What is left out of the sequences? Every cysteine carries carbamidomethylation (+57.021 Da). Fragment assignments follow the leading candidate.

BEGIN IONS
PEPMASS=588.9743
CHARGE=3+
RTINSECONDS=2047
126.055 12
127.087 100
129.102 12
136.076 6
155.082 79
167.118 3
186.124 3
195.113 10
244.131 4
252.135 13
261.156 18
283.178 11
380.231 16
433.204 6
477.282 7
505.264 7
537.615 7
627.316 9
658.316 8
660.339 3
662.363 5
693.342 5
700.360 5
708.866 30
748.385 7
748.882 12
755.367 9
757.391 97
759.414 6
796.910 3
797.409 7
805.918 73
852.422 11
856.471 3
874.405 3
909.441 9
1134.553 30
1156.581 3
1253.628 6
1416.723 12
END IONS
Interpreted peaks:
mz,ion
261.156,y2 +NK
433.204,y4 +GD
658.316,y6 +PQ
755.367,y7 +P
852.422,y8 +P
909.441,y9 +G
1134.553,y11 +PQ
660.339,y13^2 +GK
1416.723,y14 +P
708.866,y14^2
757.391,y15^2 +P
505.264,y15^3
805.918,y16^2 +P
537.615,y16^3
155.082,b2 +GP
252.135,b3 +P
856.471,b9
129.102,y1-H2O
244.131,y2-NH3
748.385,y15-H2O^2
748.882,y15-NH3^2
796.910,y16-H2O^2
797.409,y16-NH3^2
127.087,a2
167.118,int PP-CO
186.124,int GK
195.113,int PP
283.178,int PGK
380.231,int PPGK
477.282,int PPPGK
Candidate sequences: {"GPPPPGKPQGPPPQGDNK": 0.99}
Modifications: none; Error: +3.2 ppm; Matched intensity: 91%; Bonds covered: 11 of 17; Taxon: Homo sapiens

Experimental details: Derived from Homo sapiens. Sample conditions: material: stimulated saliva; extract: LysC and trypsin digest; method: nano-LC C18 reversed phase, Q Exactive HF, top12 DDA HCD. For these spectra the fragmentation method was HCD.